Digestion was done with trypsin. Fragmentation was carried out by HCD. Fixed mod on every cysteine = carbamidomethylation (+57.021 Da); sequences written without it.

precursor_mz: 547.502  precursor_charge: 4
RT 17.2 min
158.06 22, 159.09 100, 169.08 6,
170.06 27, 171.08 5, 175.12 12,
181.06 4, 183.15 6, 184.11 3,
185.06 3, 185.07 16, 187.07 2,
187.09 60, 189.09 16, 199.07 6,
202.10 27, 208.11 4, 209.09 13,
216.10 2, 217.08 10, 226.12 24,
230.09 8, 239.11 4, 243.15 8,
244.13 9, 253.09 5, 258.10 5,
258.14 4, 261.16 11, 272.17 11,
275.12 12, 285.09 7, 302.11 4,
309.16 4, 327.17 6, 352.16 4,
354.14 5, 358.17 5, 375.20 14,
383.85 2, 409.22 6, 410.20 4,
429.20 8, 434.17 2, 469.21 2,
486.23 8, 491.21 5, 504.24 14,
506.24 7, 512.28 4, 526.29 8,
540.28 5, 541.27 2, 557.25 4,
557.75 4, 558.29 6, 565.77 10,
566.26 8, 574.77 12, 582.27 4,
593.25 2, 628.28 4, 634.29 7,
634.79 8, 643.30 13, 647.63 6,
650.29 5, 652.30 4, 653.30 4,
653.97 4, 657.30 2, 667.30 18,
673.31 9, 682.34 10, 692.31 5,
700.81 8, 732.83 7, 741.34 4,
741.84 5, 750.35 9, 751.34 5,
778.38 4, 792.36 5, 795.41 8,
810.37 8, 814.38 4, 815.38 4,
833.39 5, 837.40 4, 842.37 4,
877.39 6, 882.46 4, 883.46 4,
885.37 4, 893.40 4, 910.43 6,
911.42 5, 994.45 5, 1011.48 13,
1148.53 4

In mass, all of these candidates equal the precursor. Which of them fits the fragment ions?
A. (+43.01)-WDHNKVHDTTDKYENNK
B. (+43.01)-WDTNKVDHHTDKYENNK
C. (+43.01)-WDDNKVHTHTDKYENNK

Option B, (+43.01)-WDTNKVDHHTDKYENNK. Ion matches (b and y): 11 for A, 18 for B and 13 for C.

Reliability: good
Peak assignments:
ion	m/z
y2	261.16
y3	375.20
y4	504.24
y5	667.30
y6	795.41
y7	910.43
y8	1011.48
y8^2	506.24
y9	1148.53
y9^2	574.77
y10^2	643.30
y10^3	429.20
y11^2	700.81
y12^2	750.35
y13^2	814.38
y16^3	653.30
b1	230.09
b13^2	842.37
y2-H2O	243.15
y2-NH3	244.13
y3-NH3	358.17
y4-H2O	486.23
y5-NH3	650.29
y6-NH3	778.38
y7-NH3	893.40
y8-NH3	994.45
y9-H2O^2	565.77
y9-NH3^2	566.26
y10-H2O^2	634.29
y10-NH3^2	634.79
y12-H2O^2	741.34
y12-NH3^2	741.84
b7-NH3	885.37
a1	202.10
internal DT-CO	189.09
internal DT-H2O	199.07
internal TN	216.10
internal DT	217.08
internal HT	239.11
internal DH	253.09
internal HH	275.12
internal VDH	352.16
internal HTD	354.14
imm W	159.09